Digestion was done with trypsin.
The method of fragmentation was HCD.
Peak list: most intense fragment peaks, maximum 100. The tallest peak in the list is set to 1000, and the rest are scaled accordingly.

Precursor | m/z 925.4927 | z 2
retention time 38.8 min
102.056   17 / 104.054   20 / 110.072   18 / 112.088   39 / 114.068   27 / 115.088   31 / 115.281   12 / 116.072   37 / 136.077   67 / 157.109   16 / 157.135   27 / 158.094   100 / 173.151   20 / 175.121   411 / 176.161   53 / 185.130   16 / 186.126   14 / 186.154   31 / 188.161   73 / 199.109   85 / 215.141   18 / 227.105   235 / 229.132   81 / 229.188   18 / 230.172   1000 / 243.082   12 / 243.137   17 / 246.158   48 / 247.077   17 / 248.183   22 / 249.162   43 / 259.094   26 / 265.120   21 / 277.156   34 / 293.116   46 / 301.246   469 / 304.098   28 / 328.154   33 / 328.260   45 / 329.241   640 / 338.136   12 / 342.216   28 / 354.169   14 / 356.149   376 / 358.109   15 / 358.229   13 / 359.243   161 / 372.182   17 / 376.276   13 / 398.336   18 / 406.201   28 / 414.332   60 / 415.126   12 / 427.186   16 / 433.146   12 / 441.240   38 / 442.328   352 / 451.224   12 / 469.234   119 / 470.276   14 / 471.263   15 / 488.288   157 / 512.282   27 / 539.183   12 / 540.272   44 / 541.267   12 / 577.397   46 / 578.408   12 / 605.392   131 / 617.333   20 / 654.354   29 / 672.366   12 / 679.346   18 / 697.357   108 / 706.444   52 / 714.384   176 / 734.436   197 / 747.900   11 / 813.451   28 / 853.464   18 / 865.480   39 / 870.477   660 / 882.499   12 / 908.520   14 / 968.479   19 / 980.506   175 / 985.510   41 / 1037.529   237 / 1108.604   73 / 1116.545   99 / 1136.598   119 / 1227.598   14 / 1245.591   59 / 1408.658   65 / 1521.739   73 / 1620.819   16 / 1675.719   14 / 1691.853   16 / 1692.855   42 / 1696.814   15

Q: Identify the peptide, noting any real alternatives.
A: (tmt)-VLYEMDGVPEELAR
Assignment confidence: 99%

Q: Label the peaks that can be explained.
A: Imm-E (102.06), Imm-M (104.05), Imm-R-NH3 (112.09), Imm-Y (136.08), y1-H2O (157.11), LA-CO internal (157.14), y1-NH3 (158.09), y1 (175.12), LA internal (185.13), PE-CO internal (199.11), EL-CO internal (215.14), PE internal (227.11), y2-NH3 (229.13), intact tag (230.17), EL internal (243.14), y2 (246.16), MD internal (247.08), LY-CO internal (249.16), EE internal (259.09), YE-CO internal (265.12), LY internal (277.16), YE internal (293.12), a1 (301.25), MDG internal (304.10), b1 (329.24), PEE-H2O internal (338.14), y3-NH3 (342.22), EEL-H2O internal (354.17), PEE internal (356.15), y3 (359.24), EEL internal (372.18), LYE internal (406.20), a2 (414.33), EMDG internal (433.15), b2 (442.33), PEEL internal (469.23), y4-H2O (470.28), y4-NH3 (471.26), y4 (488.29), YEMD internal (539.18), PEELA internal (540.27), a3 (577.40), b3 (605.39), y5 (617.33), y6-NH3 (697.36), a4 (706.44), y6 (714.38), b4 (734.44), y7 (813.45), b5 (865.48), y8 (870.48), y9-NH3 (968.48), b6 (980.51), y9 (985.51), b7 (1037.53), a8 (1108.60), y10 (1116.55), b8 (1136.60), y11 (1245.59), y12 (1408.66), y13 (1521.74)

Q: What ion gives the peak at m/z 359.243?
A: m/z 359.243 = y3; the last 3 residues (LAR), charge 1+.

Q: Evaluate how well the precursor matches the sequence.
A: The calculated value is m/z 925.4820, and the resulting error is +11.6 ppm.

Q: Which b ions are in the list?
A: b1, b2, b3, b4, b5, b6, b7 and b8.